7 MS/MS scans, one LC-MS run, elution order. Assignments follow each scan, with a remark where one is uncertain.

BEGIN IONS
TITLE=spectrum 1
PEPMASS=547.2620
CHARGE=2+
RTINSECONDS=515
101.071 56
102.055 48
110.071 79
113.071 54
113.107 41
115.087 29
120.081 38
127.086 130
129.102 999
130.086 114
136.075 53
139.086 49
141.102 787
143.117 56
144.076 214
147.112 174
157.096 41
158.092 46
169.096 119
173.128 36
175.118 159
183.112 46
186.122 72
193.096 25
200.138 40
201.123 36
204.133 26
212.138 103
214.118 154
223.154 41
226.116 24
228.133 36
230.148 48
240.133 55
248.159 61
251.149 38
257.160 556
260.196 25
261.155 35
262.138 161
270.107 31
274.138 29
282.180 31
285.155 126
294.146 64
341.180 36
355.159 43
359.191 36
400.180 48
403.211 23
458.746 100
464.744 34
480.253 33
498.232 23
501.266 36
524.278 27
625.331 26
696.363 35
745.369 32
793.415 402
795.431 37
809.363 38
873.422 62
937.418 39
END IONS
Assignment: [Carbamidomethyl]-VGAGTEVEM[Oxidation]K [0.45]
What each peak is:
147.112  y1
294.146  y2
809.363  y7
937.418  y9
157.096  b1
214.118  b2
285.155  b3
130.086  y1-NH3
230.148  y2-CH4SO
359.191  y3-CH4SO
745.369  y7-CH4SO
873.422  y9-CH4SO
129.102  a1
186.122  a2
257.160  a3
102.055  imm(E)

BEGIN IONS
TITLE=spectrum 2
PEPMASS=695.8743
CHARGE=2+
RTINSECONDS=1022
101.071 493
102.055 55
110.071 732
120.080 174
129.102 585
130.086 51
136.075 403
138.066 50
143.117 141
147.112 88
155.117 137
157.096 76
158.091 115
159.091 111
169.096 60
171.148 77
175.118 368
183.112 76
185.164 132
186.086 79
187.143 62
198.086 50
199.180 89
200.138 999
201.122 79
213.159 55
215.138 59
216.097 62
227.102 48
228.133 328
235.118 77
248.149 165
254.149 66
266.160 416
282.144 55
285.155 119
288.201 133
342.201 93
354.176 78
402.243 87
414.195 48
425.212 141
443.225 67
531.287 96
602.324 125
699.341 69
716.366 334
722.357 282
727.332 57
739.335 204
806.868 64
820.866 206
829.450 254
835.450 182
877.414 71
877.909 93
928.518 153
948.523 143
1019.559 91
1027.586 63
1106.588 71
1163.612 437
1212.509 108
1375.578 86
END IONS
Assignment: [Carbamidomethyl]-AVGSALIGQNFTR [0.65]
What each peak is:
175.118  y1
722.357  y6
948.523  y8
1019.559  y9
1106.588  y10
1163.612  y11
228.133  b2
285.155  b3
443.225  b5
158.091  y1-NH3
354.176  b4-H2O
425.212  b5-H2O
101.071  a1
200.138  a2
198.086  internal-GSA-H2O
216.097  internal-GSA
120.080  imm(F)

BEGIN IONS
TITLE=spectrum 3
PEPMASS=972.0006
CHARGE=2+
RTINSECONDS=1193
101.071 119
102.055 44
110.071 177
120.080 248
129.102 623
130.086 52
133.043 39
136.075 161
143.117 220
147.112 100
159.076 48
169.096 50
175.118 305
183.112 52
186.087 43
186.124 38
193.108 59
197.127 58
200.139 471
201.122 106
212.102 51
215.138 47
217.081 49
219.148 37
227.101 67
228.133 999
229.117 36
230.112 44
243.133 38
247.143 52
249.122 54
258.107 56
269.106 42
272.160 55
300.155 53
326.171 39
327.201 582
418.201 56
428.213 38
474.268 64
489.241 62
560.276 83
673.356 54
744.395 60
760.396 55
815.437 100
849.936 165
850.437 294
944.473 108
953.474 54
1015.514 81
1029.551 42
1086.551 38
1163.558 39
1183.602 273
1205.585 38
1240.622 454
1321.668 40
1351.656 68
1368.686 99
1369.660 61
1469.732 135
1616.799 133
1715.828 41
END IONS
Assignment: [Carbamidomethyl]-VAVFTQGPAAEAALAAGADR [0.75]
What each peak is:
175.118  y1
418.201  y4
489.241  y5
560.276  y6
673.356  y7
744.395  y8
815.437  y9
944.473  y10
1015.514  y11
1086.551  y12
1183.602  y13
1240.622  y14
1368.686  y15
1469.732  y16
1616.799  y17
228.133  b2
327.201  b3
474.268  b4
760.396  b7
1351.656  y15-NH3
129.102  a1
200.139  a2
169.096  internal-PA
186.087  internal-QG
212.102  internal-TQ-H2O
219.148  internal-VF-CO
230.112  internal-TQ
247.143  internal-VF
249.122  internal-FT
101.071  imm(Q)
102.055  imm(E)
120.080  imm(F)

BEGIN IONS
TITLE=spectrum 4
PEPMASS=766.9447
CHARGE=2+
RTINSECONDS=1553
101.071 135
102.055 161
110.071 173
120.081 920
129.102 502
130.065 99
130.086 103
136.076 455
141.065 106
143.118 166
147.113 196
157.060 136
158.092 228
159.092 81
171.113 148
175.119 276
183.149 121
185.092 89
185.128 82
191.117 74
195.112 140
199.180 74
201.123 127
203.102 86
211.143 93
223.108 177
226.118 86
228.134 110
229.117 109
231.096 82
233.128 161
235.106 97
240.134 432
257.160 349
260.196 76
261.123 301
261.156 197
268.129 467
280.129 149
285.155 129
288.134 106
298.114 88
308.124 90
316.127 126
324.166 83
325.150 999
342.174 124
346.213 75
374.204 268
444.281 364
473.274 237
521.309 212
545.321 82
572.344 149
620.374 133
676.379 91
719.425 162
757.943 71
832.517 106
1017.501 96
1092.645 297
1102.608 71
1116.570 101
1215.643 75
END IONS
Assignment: [Carbamidomethyl]-QVGVPYIVVFLNK [0.55]
What each peak is:
147.113  y1
261.156  y2
521.309  y4
620.374  y5
1092.645  y9
285.155  b2
342.174  b3
129.102  y1-H2O
130.086  y1-NH3
268.129  b2-NH3
324.166  b3-H2O
325.150  b3-NH3
158.092  a1
257.160  a2
757.943  p-H2O++
228.134  internal-LN
233.128  internal-PY-CO
261.123  internal-PY
346.213  internal-VVF
374.204  internal-PYI
473.274  internal-VPYI
572.344  internal-PYIVV
101.071  imm(Q)
120.081  imm(F)
136.076  imm(Y)

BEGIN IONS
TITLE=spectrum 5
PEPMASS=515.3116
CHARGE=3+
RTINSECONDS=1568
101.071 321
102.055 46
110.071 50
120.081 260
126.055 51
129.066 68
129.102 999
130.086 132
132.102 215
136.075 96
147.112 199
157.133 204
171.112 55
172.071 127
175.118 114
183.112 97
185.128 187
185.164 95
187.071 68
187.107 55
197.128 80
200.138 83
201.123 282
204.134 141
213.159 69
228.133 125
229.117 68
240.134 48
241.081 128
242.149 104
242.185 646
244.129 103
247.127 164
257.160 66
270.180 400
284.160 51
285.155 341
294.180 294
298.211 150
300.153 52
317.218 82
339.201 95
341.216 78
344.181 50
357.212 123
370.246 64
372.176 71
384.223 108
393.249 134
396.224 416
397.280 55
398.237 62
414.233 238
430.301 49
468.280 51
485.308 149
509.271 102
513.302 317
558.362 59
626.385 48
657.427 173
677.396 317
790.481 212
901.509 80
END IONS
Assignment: [Carbamidomethyl]-VISGVLQLGNIVFK [0.75]
What each peak is:
147.112  y1
294.180  y2
393.249  y3
197.128  y3++
677.396  y6
339.201  y6++
790.481  y7
270.180  b2
357.212  b3
414.233  b4
513.302  b5
626.385  b6
130.086  y1-NH3
901.509  y8-NH3
396.224  b4-H2O
129.102  a1
242.185  a2
485.308  a5
171.112  internal-LG
172.071  internal-GN
183.112  internal-IS-H2O
185.164  internal-VL-CO
200.138  internal-NI-CO
201.123  internal-IS
213.159  internal-VL
228.133  internal-NI
242.149  internal-LQ
244.129  internal-SGV
285.155  internal-LGN
341.216  internal-VLQ
384.223  internal-GNIV
398.237  internal-GVLQ
101.071  imm(Q)
120.081  imm(F)

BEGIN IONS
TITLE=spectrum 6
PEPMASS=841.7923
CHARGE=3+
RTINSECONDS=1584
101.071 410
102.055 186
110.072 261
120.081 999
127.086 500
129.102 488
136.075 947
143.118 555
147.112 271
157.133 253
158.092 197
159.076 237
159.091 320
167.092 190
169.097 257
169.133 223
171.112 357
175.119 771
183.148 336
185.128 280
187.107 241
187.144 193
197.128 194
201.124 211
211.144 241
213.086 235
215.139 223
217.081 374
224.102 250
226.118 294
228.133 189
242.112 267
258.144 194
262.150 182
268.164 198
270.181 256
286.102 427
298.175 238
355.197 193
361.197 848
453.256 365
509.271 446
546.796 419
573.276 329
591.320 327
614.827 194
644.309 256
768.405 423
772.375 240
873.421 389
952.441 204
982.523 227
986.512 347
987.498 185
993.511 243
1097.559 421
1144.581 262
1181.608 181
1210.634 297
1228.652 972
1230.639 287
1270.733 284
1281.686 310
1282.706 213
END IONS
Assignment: VPAVLAC[Carbamidomethyl]GVGSVAVVSAITQAPDWR [0.90]
Mods: carbamidomethylation on C7; Monoisotopic mass: 2522.3315 Da; Share of listed intensity explained: 29%; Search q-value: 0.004
What each peak is:
175.119  y1
361.197  y2
573.276  y4
644.309  y5
772.375  y6
873.421  y7
986.512  y8
1144.581  y10
197.128  b2
268.164  b3
768.405  b8
158.092  y1-NH3
993.511  b11-H2O
169.133  a2
258.144  internal-SVA
270.181  internal-VAV
101.071  imm(Q)
159.091  imm(W)

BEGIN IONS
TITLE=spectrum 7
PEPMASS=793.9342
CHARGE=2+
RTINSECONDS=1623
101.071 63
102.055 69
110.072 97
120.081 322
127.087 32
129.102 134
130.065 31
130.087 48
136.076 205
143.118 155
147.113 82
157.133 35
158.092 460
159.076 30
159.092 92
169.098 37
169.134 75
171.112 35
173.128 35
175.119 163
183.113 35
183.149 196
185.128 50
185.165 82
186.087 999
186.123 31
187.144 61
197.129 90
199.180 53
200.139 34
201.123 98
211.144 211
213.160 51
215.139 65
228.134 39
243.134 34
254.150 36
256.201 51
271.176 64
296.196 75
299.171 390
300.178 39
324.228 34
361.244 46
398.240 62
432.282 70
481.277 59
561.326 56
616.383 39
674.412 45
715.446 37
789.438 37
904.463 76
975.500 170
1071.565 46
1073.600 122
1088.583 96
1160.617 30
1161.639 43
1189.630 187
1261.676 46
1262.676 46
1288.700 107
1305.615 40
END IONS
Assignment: [Carbamidomethyl]-GAIVTLADDIEATLK [0.70]
What each peak is:
147.113  y1
361.244  y3
432.282  y4
561.326  y5
674.412  y6
789.438  y7
904.463  y8
975.500  y9
1088.583  y10
1189.630  y11
1288.700  y12
186.087  b2
299.171  b3
398.240  b4
129.102  y1-H2O
130.087  y1-NH3
1071.565  y10-NH3
481.277  b5-H2O
158.092  a2
271.176  a3
157.133  internal-AI-CO
173.128  internal-VT-CO
183.113  internal-VT-H2O
185.128  internal-AI
185.165  internal-IV-CO
187.144  internal-TL-CO
197.129  internal-TL-H2O
201.123  internal-VT
213.160  internal-IV
215.139  internal-TL
243.134  internal-IE
102.055  imm(E)

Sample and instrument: Peptides were produced with trypsin as the protease. Spectra from Q Exactive HF, fragmentation method HCD.